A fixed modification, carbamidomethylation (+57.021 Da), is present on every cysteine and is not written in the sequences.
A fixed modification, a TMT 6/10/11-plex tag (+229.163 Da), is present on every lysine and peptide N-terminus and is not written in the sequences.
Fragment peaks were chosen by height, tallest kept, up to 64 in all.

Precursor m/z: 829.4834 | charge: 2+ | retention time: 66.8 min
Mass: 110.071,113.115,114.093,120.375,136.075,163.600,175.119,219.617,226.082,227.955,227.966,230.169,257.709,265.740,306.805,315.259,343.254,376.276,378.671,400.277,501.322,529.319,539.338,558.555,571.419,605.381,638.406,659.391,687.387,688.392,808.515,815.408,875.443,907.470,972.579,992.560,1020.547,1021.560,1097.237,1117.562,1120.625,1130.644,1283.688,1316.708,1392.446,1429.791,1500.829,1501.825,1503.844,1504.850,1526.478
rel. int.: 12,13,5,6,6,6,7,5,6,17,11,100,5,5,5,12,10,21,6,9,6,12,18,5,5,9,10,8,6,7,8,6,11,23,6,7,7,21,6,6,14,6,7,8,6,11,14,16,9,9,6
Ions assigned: [(230.169, "cleaved tag"), (907.470, "b7"), (376.276, "y1"), (539.338, "y2"), (315.259, "a1"), (529.319, "b3"), (343.254, "b1"), (638.406, "y3"), (400.277, "b2"), (659.391, "a5"), (808.515, "y5"), (1020.547, "b8"), (992.560, "a8"), (136.075, "imm. Y"), (501.322, "a3"), (687.387, "b5")]
Peptide: IGEGTYGIVYK
Est. probability: 99%
Modifications: only the fixed ones
Precursor mass error: +1.8 ppm
Measured neutral mass: 1656.952 Da
Order not shown by the fragments: G4-T5

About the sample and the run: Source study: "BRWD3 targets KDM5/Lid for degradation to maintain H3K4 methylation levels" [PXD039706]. Species: Drosophila melanogaster. The sample: material: embryos; time: 18-24 h after egg laying; extract: anti-HA immunoprecipitation; mixed conditions: BRWD3-HA IP and Oregon-R control IP, 3 replicates each. Protease for the digest: trypsin. Which instrument and fragmentation? Orbitrap Fusion and HCD.